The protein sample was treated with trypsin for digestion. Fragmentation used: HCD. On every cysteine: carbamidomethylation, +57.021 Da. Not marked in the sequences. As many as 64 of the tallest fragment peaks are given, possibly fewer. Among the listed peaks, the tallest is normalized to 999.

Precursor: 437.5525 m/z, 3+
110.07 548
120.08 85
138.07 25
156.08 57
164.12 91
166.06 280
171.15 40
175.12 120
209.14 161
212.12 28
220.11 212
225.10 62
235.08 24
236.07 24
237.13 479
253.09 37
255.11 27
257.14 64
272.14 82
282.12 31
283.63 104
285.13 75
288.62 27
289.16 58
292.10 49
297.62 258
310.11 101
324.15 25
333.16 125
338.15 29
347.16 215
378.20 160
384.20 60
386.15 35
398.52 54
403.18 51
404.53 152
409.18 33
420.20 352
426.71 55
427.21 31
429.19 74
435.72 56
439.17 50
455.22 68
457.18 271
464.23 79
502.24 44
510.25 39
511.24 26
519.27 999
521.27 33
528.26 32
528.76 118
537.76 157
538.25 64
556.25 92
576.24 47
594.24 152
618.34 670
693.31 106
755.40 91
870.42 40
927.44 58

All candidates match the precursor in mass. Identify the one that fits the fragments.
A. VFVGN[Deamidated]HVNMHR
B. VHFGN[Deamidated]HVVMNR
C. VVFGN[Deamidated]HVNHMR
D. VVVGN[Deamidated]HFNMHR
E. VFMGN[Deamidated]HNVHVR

B (VHFGN[Deamidated]HVVMNR).

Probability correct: 99%
Identified fragments: imm(H) = 110.07, imm(F) = 120.08, y1 = 175.12, a2 = 209.14, int N[Deamidated]H-CO = 225.10, b2 = 237.13, int N[Deamidated]H = 253.09, int HF-CO = 257.14, y2-NH3 = 272.14, int HF = 285.13, y2 = 289.16, int GN[Deamidated]H = 310.11, b6-H2O++ = 338.15, b6++ = 347.16, y6++ = 378.20, b3 = 384.20, y3-NH3 = 403.18, y10+++ = 404.53, int GN[Deamidated]HV = 409.18, y3 = 420.20, y7-NH3++ = 427.21, y7++ = 435.72, int HFGN[Deamidated] = 457.18, y8++ = 464.23, y4-NH3 = 502.24, y4 = 519.27, a5 = 528.26, y9++ = 537.76, b5 = 556.25, y5 = 618.34, b6 = 693.31, y6 = 755.40, y7 = 870.42, y8 = 927.44